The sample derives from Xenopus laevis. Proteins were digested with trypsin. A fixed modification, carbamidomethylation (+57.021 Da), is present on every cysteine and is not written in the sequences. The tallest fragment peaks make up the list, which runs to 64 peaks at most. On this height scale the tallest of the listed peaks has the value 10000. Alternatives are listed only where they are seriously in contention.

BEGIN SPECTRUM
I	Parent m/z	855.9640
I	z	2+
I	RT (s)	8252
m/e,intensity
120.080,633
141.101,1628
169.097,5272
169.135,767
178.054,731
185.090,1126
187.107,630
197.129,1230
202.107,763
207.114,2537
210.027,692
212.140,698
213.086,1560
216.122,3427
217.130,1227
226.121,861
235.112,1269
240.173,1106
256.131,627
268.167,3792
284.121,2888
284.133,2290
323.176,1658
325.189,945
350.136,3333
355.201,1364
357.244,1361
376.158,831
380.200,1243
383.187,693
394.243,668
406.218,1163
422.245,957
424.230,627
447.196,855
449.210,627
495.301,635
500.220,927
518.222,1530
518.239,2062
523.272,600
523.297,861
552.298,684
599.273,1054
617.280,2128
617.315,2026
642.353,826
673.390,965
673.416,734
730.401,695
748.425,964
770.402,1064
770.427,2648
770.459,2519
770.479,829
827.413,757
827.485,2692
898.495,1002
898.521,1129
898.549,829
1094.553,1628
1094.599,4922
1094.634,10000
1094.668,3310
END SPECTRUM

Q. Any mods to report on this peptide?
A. No reportable modification.

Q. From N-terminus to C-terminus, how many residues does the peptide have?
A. The peptide has 17 residues.

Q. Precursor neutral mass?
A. Result 1709.913 Da; calc: (m/z − 1.00728) × 2.

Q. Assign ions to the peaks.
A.
y6: 673.390
y7: 770.427
y8: 827.485
y9: 898.495
y11: 1094.634
b2: 235.112
b3: 350.136
b4: 447.196
b5: 518.222
b6: 617.280
y15-NH3++: 730.401
b5-H2O: 500.220
b6-H2O: 599.273
a2: 207.114
AGP internal: 226.121
PAV internal: 268.167
DPA internal: 284.121
PPQ internal: 323.176
PVAG internal: 325.189
GPPQ internal: 380.200
PVAGP internal: 422.245
PPQTV internal: 523.297
imm F: 120.080

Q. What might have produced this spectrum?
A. SFDPAVPVAGPPQTVTK
Posterior probability: 99%

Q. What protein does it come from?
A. Receptor-type tyrosine-protein phosphatase kappa (ptprk.L, A0A8J1KNF7), residues 527 to 543; the same sequence is also encoded elsewhere (other genes: 1).

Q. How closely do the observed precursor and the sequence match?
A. Taking 855.9567 as the calculated m/z, the error equals +8.5 ppm.

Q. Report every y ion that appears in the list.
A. y6, y7, y8, y9 and y11.

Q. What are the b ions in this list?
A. b2, b3, b4, b5 and b6.